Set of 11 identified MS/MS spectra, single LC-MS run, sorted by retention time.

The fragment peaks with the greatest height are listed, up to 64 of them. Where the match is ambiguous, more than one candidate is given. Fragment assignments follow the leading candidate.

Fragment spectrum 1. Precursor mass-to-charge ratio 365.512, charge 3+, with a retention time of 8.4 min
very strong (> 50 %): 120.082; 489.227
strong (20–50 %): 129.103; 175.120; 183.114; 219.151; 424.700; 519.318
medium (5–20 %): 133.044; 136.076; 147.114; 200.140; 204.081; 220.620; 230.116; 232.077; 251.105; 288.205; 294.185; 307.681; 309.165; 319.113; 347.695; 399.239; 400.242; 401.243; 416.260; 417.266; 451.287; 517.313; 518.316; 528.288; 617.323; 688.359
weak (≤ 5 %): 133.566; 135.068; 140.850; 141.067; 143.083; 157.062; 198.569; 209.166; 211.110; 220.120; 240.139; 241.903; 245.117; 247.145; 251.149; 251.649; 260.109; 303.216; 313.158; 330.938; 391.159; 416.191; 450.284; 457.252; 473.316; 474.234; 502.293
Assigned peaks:
mz,ion
175.120,y1
489.227,y4
245.117,y4^2+
617.323,y5
309.165,y5^2+
688.359,y6
424.700,y7^2+
474.234,y8^2+
247.145,b2
416.191,y7-17^2+
219.151,a2
200.140,int. AK
204.081,int. C[Carbamidomethyl]A-28
232.077,int. C[Carbamidomethyl]A
260.109,int. VC[Carbamidomethyl]
120.082,F immonium
133.044,C(cam) immonium
Match: FVC[Carbamidomethyl]AKPC[Carbamidomethyl]GR [0.99]
Order taken from the database: P6-G8

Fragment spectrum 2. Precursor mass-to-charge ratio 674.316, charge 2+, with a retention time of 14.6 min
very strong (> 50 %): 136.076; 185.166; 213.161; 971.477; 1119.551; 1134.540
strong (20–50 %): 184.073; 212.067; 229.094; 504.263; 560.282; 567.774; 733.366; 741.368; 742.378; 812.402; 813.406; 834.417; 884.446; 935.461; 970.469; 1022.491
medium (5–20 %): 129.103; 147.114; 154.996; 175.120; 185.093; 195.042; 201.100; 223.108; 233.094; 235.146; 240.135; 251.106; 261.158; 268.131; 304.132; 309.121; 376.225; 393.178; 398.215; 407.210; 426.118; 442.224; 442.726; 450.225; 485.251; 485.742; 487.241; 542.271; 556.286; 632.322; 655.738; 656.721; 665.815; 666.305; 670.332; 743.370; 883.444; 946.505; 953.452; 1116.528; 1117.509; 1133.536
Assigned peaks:
mz,ion
175.120,y1
407.210,y3
504.263,y4
632.322,y5
733.366,y6
834.417,y7
935.461,y8
1022.491,y9
1119.551,y10
560.282,y10^2+
229.094,b2
212.067,b2-17
309.121,b3-17
201.100,a2
665.815,precursor-17^2+
Match: NNPSTTTQPMTR [0.90]
Order taken from the database: M10-T11

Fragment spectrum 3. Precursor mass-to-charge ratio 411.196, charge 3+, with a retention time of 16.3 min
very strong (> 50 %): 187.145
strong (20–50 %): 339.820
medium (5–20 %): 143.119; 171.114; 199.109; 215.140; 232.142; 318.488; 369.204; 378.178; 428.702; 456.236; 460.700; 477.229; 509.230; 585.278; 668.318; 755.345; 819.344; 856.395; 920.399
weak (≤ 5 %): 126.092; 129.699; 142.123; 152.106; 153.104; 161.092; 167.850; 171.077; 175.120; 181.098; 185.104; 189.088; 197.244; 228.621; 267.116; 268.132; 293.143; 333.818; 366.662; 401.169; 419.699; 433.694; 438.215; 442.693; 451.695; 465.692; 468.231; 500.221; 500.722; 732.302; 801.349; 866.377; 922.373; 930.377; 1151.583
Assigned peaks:
mz,ion
175.120,y1
232.142,y2
369.204,y3
185.104,y3^2+
456.236,y4
228.621,y4^2+
585.278,y5
293.143,y5^2+
732.302,y6
366.662,y6^2+
819.344,y7
920.399,y8
460.700,y8^2+
509.230,y9^2+
339.820,y9^3+
215.140,b2
500.722,b9^2+
438.215,y4-18
668.318,y6-64
755.345,y7-64
801.349,y7-18
401.169,y7-18^2+
856.395,y8-64
428.702,y8-64^2+
451.695,y8-18^2+
477.229,y9-64^2+
500.221,y9-18^2+
187.145,a2
161.092,int. TS-28
171.077,int. TS-18
171.114,int. PT-28
181.098,int. PT-18
189.088,int. TS
199.109,int. PT
Match: TLPTSM[Oxidation]ESHGR [0.99]
Order taken from the database: T1-L2

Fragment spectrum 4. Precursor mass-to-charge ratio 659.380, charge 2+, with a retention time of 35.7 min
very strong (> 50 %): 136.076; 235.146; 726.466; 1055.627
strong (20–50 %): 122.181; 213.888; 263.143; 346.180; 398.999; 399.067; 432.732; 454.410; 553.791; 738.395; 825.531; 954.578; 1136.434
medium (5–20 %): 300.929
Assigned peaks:
mz,ion
726.466,y6
825.531,y7
954.578,y8
1055.627,y9
263.143,b2
346.180,b3-18
235.146,a2
136.076,Y immonium
Match: VYTEVNVIRPK [0.90]
Order taken from the database: V1-Y2, N6-K11

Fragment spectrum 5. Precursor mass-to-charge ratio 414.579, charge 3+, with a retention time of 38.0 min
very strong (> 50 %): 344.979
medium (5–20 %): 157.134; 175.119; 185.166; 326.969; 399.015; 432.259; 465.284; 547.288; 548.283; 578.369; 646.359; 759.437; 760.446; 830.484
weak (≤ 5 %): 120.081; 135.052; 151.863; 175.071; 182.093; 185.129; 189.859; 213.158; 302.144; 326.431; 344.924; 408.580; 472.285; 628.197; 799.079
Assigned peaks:
mz,ion
175.119,y1
432.259,y3
547.288,y4
646.359,y5
759.437,y6
830.484,y7
472.285,y8^2+
182.093,b2-18
465.284,b5-18
578.369,b6-18
408.580,precursor-18^3+
Match: QAVIALVDKER [0.99]
Order taken from the database: Q1-V3, K9-E10

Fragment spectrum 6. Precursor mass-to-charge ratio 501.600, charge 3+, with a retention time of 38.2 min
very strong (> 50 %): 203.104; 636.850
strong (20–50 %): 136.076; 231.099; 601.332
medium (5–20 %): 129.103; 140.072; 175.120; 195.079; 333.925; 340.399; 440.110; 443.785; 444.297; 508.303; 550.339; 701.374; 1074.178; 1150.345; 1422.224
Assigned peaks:
mz,ion
175.120,y1
444.297,y3
443.785,y7^2+
508.303,y8^2+
601.332,y10^2+
636.850,y11^2+
701.374,y12^2+
231.099,b2
203.104,a2
Match: TEAGEETLVEIRR [0.99]
Order taken from the database: G4-E5, T7-E10, I11-R12

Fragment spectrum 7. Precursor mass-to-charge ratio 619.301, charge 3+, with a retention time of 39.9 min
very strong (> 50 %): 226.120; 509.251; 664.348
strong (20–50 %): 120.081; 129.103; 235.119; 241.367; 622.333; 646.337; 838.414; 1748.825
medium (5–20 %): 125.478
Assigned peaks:
mz,ion
509.251,y5
622.333,y6
838.414,y8
235.119,b2
664.348,b7
646.337,b7-18
226.120,int. PQ
Match: HPSITGAPQETDIGGGYR [0.90]
Order taken from the database: H1-P2, S3-A7, P8-E10, T11-D12, G14-R18

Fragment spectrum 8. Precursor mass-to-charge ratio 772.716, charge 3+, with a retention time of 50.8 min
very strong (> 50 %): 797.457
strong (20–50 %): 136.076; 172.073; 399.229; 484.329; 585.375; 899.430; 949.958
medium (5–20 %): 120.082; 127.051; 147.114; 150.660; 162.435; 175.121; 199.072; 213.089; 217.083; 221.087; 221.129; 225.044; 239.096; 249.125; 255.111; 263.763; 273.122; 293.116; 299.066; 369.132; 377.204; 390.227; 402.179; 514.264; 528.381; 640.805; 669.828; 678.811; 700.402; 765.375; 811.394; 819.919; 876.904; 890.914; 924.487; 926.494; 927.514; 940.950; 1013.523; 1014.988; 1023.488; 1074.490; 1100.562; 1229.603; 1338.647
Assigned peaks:
mz,ion
175.121,y1
484.329,y4
585.375,y5
700.402,y6
797.457,y7
399.229,y7^2+
926.494,y8
1013.523,y9
1100.562,y10
1229.603,y11
811.394,b7
924.487,b8
390.227,y7-18^2+
199.072,int. ES-18
213.089,int. PD
217.083,int. ES
293.116,int. YE
136.076,Y immonium
Match: DKEHSTIIYESSEPDTPLVR [0.99]
Order taken from the database: D1-I7, P17-V19

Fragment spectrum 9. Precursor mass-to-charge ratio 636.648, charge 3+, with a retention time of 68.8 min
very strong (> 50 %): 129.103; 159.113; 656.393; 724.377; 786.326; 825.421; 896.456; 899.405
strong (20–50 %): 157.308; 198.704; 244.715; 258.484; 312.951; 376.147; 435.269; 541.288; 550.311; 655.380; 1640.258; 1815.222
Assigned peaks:
mz,ion
435.269,y3
550.311,y4
724.377,y6
825.421,y7
896.456,y8
786.326,b6
899.405,b7
Match: EC[Carbamidomethyl]QRPDLLATSSDFLR [0.90]
Order taken from the database: E1-D6, F14-R16

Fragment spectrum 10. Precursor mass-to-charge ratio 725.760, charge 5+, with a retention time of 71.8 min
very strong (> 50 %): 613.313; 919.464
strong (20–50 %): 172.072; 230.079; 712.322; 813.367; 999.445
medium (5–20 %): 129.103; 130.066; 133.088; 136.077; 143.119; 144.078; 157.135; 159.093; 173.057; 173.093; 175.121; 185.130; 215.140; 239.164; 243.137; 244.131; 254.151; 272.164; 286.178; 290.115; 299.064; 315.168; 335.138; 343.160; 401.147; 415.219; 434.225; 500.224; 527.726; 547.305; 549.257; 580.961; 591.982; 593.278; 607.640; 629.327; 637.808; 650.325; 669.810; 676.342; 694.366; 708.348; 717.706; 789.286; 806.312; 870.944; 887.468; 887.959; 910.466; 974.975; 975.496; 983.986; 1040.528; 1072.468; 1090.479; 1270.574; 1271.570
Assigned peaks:
mz,ion
175.121,y1
547.305,y4
676.342,y5
708.348,y12^2+
870.944,y15^2+
580.961,y15^3+
919.464,y16^2+
613.313,y16^3+
983.986,y17^2+
1040.528,y18^2+
717.706,y19^3+
173.057,b2
230.079,b3
343.160,b4
1090.479,b13
887.468,y16-64^2+
910.466,y16-18^2+
974.975,y17-18^2+
1072.468,b13-18
315.168,a4
254.151,int. SLA-18
272.164,int. SLA
286.178,int. TAI
415.219,int. TAIE
Match: DGGLGADGTATSSLAVTAIEPPLDHLAGSHHEPM[Oxidation]KR [0.90]
Taxon: Arabidopsis thaliana
Order taken from the database: D1-G2, G5-S13, L14-T17, P22-D24, H25-H31, P33-K35

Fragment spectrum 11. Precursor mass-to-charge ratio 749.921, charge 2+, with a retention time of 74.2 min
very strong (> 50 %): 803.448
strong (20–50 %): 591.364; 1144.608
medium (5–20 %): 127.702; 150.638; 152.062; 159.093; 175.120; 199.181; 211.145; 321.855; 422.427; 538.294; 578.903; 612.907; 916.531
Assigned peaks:
mz,ion
175.120,y1
591.364,y5
803.448,y7
916.531,y8
1144.608,y10
199.181,a2
211.145,int. LP
Match: ILQNNLPDGIFVR [0.90]
Order taken from the database: I1-Q3, P7-D8, G9-V12

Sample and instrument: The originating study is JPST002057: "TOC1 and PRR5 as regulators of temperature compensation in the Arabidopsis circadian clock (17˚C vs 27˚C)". Biological source: Arabidopsis thaliana. Digested with trypsin. MS2 spectra: HCD, acquired on Orbitrap Exploris 480.